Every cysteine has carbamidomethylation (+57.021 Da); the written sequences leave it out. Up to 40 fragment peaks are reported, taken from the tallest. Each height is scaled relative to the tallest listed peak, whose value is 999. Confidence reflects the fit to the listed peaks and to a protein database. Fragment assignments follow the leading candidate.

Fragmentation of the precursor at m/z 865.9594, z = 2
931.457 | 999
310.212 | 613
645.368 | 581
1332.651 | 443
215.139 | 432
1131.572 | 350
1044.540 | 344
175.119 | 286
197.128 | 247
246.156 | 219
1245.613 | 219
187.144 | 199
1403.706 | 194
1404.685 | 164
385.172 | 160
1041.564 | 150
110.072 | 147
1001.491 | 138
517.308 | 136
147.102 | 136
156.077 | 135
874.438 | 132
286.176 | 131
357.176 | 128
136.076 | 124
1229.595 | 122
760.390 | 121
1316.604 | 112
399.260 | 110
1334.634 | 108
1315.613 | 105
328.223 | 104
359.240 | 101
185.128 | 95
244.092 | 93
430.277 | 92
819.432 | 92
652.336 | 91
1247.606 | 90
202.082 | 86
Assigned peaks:
y1: 175.119
internal LA: 185.128
a2: 187.144
b2-H2O: 197.128
internal SN: 202.082
b2: 215.139
internal DGA: 244.092
y2: 246.156
internal TLA: 286.176
b3-H2O: 310.212
b3: 328.223
y3: 359.240
b4: 399.260
y4: 430.277
y5: 517.308
y7: 645.368
y8: 760.390
y9: 874.438
y10: 931.457
y11: 1044.540
y12: 1131.572
y13: 1245.613
y14-NH3: 1315.613
y14: 1332.651
Sequence: LTLASNSLGNDGASALAR - high
Modifications: none; Molecular formula: C71H123N23O27; Calculated monoisotopic mass: 1729.8959 Da; Error: +4.8 ppm; Cleavages seen: 15 of 17; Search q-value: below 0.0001; Observed mass: 1729.904 Da

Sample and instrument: The origin of the sample is Chlamydomonas reinhardtii. Experimental condition: strain: 21gr (CC-1690, mt+); genotype: wild type; material: cilia. The proteins were cleaved with trypsin. MS instrument: Q Exactive HF | fragmentation: HCD.